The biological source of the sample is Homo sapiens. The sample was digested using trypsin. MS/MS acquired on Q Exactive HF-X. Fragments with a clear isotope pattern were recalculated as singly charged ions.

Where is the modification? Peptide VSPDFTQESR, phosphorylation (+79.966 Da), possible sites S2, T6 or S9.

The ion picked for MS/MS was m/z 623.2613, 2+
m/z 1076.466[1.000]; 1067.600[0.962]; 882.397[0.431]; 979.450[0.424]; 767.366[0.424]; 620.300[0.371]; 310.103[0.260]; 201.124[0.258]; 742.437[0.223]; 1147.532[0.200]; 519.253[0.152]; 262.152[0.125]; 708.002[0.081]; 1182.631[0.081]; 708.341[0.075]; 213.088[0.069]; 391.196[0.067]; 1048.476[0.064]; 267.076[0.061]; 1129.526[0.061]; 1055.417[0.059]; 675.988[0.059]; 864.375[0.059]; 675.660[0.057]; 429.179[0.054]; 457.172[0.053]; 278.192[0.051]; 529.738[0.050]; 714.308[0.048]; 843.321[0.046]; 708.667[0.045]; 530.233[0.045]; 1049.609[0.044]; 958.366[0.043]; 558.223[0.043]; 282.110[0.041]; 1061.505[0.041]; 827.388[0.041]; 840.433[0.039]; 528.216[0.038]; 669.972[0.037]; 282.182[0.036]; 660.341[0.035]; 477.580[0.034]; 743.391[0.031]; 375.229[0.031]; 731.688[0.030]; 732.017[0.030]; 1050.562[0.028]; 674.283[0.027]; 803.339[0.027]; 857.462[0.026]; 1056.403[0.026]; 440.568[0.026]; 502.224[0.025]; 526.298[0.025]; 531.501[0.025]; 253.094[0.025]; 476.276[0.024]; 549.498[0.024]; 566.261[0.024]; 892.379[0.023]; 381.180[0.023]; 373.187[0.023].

Localization to S2 is in line with y_6 at 767.366, y_7 at 882.397 and y_8 at 979.450; localization to T6 is not. The signal assigned to y_6 at 767.366, y_7 at 882.397 and y_8 at 979.450 is compatible with S2 and not with S9. The site is S2: VS(+79.97)PDFTQESR.

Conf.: confident
Annotated peaks:
* 882.397 = y_7
* 979.450 = y_8
* 767.366 = y_6
* 620.300 = y_5
* 519.253 = y_4
* 262.152 = y_2
* 391.196 = y_3
* 1048.476 = y_9-H3PO4
* 267.076 = b_2
* 502.224 = y_4-NH3
* 381.180 = b_4-H3PO4
* 373.187 = y_3-H2O